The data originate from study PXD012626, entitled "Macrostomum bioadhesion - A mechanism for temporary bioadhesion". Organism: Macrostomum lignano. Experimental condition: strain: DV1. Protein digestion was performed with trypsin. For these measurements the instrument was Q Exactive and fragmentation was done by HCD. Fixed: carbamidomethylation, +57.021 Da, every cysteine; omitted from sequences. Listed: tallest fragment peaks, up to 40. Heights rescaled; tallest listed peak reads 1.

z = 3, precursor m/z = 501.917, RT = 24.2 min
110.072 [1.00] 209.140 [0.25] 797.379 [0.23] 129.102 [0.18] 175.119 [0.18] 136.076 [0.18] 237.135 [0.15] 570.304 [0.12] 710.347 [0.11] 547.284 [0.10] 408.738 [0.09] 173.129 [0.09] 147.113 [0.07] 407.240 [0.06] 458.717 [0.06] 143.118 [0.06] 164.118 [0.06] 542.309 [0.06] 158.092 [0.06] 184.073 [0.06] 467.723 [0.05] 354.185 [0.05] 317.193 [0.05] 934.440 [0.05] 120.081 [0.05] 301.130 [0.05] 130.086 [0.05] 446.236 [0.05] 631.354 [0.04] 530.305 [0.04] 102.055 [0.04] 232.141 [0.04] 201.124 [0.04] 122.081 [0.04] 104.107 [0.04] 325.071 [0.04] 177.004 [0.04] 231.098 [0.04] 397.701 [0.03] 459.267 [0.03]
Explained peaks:
- y1+ +R, 175.119
- y3+ +AA, 317.193
- y4+ +E, 446.236
- y5+ +T, 547.284
- y6+ +Y, 710.347
- y7+ +S, 797.379
- y8+ +H, 934.440
- y8++, 467.723
- b2+ +HV, 237.135
- b4+ +GI, 407.240
- b5+ +Y, 570.304
- b6++ +H, 354.185
- b7++ +S, 397.701
- y1-NH3+, 158.092
- y8-H2O++, 458.717
- a2+, 209.140
- a5+, 542.309
- int. TE, 231.098
- int. YH, 301.130
- imm. E, 102.055
- imm. H, 110.072
- imm. Y, 136.076
Proposed peptides:
1. HVGIYHSYTEAAR | 99%
Modified residues: none; Calculated mass: 1502.7266 Da; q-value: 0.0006; Organism: Macrostomum lignano